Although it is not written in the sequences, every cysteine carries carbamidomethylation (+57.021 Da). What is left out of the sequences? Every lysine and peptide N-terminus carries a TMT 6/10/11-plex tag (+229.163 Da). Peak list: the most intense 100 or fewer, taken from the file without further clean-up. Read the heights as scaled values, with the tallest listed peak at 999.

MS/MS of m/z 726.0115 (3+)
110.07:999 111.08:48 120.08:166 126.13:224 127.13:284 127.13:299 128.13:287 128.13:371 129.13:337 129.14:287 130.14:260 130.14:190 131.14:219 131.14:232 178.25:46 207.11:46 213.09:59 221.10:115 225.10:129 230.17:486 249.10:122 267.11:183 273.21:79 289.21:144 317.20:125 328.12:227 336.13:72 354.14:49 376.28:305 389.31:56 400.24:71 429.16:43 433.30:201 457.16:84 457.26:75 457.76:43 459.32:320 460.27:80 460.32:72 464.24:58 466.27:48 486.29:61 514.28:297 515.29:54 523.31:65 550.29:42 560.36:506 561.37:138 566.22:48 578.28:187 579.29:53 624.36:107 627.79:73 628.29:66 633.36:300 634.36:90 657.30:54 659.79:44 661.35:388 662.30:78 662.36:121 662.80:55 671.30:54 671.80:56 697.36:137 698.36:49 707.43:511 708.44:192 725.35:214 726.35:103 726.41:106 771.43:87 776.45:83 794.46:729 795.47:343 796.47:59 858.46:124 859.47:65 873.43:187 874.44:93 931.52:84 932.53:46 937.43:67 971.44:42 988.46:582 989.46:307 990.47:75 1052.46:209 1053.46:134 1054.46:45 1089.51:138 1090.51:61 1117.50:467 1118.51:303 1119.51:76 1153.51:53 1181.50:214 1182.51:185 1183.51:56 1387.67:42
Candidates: {"SM(ox)NFPDDEHSFTM(ox)K": "confident, 99%"}
Molecular formula: C88[13C]8H144N20[15N]2O31S2 | Precursor error: +5.0 ppm | Explained intensity: 81% | Bonds covered: 11 of 13 | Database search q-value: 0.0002 | Protein match: 3-methyl-2-oxobutanoate hydroxymethyltransferase (panB, B8G1S3) | Measured neutral mass: 2175.013 Da | Order not fixed by the main ion series: F4-D6
Fragment matches:
110.07  immonium H
111.08  immonium H isotope
120.08  immonium F
126.13  reporter ion
127.13  reporter ion
127.13  reporter ion
128.13  reporter ion
128.13  reporter ion
129.13  reporter ion
129.14  reporter ion
130.14  reporter ion
130.14  reporter ion
131.14  reporter ion
131.14  reporter ion
230.17  tag ion
289.21  a1+
317.20  b1+
328.12  int PDD
336.13  int EHS-H2O
354.14  int EHS
376.28  y1+
400.24  b2-CH4SO+
457.16  int PDDE
459.32  y2-CH4SO+
460.32  y2-CH4SO+ isotope
464.24  b2+
514.28  b3-CH4SO+
515.29  b3-CH4SO+ isotope
523.31  y2+
550.29  a3+
560.36  y3-CH4SO+
561.37  y3-CH4SO+ isotope
578.28  b3+
579.29  b3+ isotope
624.36  y3+
659.79  b9++
661.35  b4-CH4SO+
662.36  b4-CH4SO+ isotope
707.43  y4-CH4SO+
708.44  y4-CH4SO+ isotope
771.43  y4+
794.46  y5-CH4SO+
795.47  y5-CH4SO+ isotope
796.47  y5-CH4SO+ 2nd isotope
858.46  y5+
859.47  y5+ isotope
873.43  b6-CH4SO+
874.44  b6-CH4SO+ isotope
931.52  y6-CH4SO+
932.53  y6-CH4SO+ isotope
937.43  b6+
988.46  b7-CH4SO+
989.46  b7-CH4SO+ isotope
990.47  b7-CH4SO+ 2nd isotope
1052.46  b7+
1053.46  b7+ isotope
1054.46  b7+ 2nd isotope
1117.50  b8-CH4SO+
1118.51  b8-CH4SO+ isotope
1119.51  b8-CH4SO+ 2nd isotope
1153.51  a8+
1181.50  b8+
1182.51  b8+ isotope
1183.51  b8+ 2nd isotope
1387.67  y10-CH4SO+

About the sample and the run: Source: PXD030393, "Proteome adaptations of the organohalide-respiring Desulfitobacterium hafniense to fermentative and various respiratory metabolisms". Derived from Desulfitobacterium hafniense DCB-2. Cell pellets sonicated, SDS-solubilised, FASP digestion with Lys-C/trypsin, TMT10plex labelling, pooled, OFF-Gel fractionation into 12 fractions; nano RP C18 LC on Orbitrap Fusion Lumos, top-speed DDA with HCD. Sample conditions: strain: DCB-2; material: cells; extract: OFF-Gel peptide fraction; fraction: 02. Digestion of the proteins employed trypsin. Instrument: Orbitrap Fusion Lumos (fragmentation by HCD).